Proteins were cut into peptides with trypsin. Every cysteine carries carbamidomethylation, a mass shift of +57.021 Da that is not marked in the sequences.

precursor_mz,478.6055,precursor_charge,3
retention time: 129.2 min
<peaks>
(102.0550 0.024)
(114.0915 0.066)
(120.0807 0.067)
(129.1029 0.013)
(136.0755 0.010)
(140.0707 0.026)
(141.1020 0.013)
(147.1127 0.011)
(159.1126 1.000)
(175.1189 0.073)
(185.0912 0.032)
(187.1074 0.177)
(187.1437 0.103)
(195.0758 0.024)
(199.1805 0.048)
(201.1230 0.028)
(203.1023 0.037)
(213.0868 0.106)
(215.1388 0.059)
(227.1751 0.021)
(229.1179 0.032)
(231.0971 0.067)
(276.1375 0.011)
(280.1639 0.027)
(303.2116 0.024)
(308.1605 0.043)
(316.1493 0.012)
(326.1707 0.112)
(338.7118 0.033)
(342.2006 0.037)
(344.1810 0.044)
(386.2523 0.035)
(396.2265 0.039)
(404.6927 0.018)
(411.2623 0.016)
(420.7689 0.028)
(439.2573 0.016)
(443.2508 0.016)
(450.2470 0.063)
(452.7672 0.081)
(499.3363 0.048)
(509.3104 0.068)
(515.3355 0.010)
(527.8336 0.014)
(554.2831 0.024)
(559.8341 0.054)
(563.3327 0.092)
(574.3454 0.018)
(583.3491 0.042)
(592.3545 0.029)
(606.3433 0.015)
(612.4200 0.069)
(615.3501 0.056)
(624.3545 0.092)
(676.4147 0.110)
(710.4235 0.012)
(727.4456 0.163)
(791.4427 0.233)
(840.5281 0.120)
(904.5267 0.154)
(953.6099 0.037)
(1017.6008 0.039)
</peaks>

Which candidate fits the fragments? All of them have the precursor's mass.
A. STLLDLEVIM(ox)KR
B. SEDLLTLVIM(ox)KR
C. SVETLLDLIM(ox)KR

Answer C: SVETLLDLIM(ox)KR.

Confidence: very high, 99%
Peak labels: 175.12 = y1 | 303.21 = y2 | 450.25 = y3 | 563.33 = y4 | 676.41 = y5 | 338.71 = y5²⁺ | 791.44 = y6 | 396.23 = y6²⁺ | 904.53 = y7 | 452.77 = y7²⁺ | 1017.60 = y8 | 509.31 = y8²⁺ | 559.83 = y9²⁺ | 624.35 = y10²⁺ | 187.11 = b2 | 316.15 = b3 | 386.25 = y3-CH4SO | 499.34 = y4-CH4SO | 612.42 = y5-CH4SO | 727.45 = y6-CH4SO | 840.53 = y7-CH4SO | 420.77 = y7-CH4SO²⁺ | 953.61 = y8-CH4SO | 527.83 = y9-CH4SO²⁺ | 592.35 = y10-CH4SO²⁺ | 615.35 = y10-H2O²⁺ | 159.11 = a2 | 187.14 = internal TL-CO | 199.18 = internal LL-CO | 201.12 = internal VE-CO | 203.10 = internal ET-CO | 213.09 = internal ET-H2O | 215.14 = internal TL | 227.18 = internal LL | 229.12 = internal VE | 231.10 = internal ET | 276.14 = internal M(ox)K | 326.17 = internal ETL-H2O | 342.20 = internal LLD | 344.18 = internal ETL | 443.25 = internal VETL | 102.06 = immonium E